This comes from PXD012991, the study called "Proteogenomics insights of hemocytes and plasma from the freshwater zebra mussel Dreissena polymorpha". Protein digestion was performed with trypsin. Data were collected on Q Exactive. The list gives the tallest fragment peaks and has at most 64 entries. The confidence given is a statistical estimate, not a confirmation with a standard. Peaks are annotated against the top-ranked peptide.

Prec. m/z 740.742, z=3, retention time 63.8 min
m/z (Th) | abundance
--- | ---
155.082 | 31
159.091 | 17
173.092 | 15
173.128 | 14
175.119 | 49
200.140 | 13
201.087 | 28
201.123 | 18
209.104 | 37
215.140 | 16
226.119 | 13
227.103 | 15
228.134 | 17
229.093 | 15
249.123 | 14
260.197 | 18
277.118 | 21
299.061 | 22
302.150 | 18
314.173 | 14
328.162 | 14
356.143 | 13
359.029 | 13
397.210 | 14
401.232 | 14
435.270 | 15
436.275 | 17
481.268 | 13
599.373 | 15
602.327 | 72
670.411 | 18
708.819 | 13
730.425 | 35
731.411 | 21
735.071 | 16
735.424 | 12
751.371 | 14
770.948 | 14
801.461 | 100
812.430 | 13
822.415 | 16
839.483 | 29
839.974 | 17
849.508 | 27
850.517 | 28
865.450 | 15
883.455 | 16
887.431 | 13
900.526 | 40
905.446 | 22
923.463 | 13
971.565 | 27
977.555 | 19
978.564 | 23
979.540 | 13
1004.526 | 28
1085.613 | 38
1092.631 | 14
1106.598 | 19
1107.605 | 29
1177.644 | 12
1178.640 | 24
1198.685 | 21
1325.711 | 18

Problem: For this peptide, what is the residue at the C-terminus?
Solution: That is arginine (R).

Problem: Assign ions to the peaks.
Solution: y1 = 175.12 | y5 = 602.33 | y6 = 730.43 | y7 = 801.46 | y7(2+) = 401.23 | y8 = 900.53 | y9 = 971.57 | y10 = 1085.61 | y11 = 1198.69 | y14(2+) = 735.42 | y15(2+) = 770.95 | y16(2+) = 839.48 | b2 = 201.09 | b3 = 314.17 | b7 = 751.37 | b8 = 822.42 | b9 = 923.46 | b4-H2O = 397.21 | b9-H2O = 905.45 | b10-H2O = 1004.53 | a2 = 173.09 | p-NH3(3+) = 735.07 | TV-CO internal = 173.13 | AK internal = 200.14 | TV internal = 201.12 | HA internal = 209.10 | IT internal = 215.14 | LN internal = 228.13

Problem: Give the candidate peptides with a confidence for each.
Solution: EAITQHAATVLNAVAKGELQR
Posterior probability: 0.99

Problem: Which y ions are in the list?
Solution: y1, y5, y6, y7, y8, y9, y10, y11, y14, y15 and y16.

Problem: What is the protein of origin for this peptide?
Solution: Hydroxylamine reductase (DPMN_015673, A0A9D4S3U6), residues 464 to 484.

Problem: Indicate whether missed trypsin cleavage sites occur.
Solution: Missed cleavage count: 1; located after K16.